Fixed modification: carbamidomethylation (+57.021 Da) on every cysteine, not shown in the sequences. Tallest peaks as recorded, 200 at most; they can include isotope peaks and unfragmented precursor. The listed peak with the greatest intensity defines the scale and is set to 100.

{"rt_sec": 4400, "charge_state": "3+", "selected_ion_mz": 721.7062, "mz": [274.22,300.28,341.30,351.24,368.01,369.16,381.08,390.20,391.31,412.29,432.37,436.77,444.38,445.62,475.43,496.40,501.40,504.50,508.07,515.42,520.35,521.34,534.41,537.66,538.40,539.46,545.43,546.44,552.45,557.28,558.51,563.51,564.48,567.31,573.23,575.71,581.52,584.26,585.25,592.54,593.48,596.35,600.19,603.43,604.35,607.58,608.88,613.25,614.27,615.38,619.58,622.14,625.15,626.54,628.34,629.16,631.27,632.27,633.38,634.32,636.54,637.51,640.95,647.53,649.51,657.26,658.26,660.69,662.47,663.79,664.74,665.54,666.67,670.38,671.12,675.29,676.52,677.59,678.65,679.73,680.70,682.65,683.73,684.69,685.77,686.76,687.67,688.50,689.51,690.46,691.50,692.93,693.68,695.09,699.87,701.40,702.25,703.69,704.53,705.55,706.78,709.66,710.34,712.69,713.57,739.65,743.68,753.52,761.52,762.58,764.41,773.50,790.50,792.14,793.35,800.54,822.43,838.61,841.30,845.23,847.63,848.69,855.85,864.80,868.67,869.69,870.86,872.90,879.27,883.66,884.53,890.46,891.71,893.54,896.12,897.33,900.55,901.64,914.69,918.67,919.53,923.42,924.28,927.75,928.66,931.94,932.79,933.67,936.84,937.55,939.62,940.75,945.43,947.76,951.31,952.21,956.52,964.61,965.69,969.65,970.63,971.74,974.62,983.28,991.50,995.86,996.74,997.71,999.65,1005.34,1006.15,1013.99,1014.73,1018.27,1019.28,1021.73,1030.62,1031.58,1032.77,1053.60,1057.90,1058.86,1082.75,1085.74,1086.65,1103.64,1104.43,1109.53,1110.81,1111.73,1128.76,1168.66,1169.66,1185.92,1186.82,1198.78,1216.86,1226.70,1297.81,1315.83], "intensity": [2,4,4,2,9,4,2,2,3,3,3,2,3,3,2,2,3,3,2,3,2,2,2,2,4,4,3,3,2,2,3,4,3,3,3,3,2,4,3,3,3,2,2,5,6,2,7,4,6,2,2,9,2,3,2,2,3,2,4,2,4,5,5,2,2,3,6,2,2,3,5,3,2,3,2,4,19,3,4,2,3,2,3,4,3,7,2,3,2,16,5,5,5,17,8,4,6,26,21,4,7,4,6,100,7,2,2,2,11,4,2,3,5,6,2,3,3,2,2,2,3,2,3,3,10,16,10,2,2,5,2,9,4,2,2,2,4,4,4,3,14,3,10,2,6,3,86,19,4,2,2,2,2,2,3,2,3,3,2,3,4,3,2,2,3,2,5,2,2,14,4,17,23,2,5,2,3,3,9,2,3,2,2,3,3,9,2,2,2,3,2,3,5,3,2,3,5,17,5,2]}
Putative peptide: K(+8)YPALNTSFNEEAGEIVHK(+8) (prob. 0.99)
Modified residues: a heavy SILAC label on K1 and a heavy SILAC label on K19 | Theoretical neutral mass: 2162.0979 Da | Intensity explained: 20% | Backbone bonds with an ion: 8 of 18 | Precursor neutral mass: 2162.097 Da | Residues whose order the peaks leave open: P3-F9, N10-E11, E15-I16, V17-K19
Ion assignments: 932.79 y17++; 676.52 y18+++; 1013.99 y18++; 690.46 y6; 1005.34 b18++ or y18-H2O++; 761.52 y7; 622.14 y17+++; 890.46 y8; 691.50 y6 iso1; 762.58 y7 iso1; 300.28 b2; 633.38 y5; 1030.62 b9; 391.31 y3; 1031.58 b9 iso1

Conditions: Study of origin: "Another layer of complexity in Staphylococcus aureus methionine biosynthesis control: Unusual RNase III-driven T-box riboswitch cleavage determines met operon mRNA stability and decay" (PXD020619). The sample was obtained from Staphylococcus aureus subsp. aureus str. Newman. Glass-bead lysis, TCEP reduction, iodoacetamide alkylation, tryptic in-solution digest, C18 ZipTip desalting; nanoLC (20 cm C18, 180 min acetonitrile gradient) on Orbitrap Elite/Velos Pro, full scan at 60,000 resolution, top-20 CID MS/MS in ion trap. The proteins were cleaved with trypsin. Precursor fragmentation: CID. Fragment masses are of low resolution, good to about 0.5 m/z.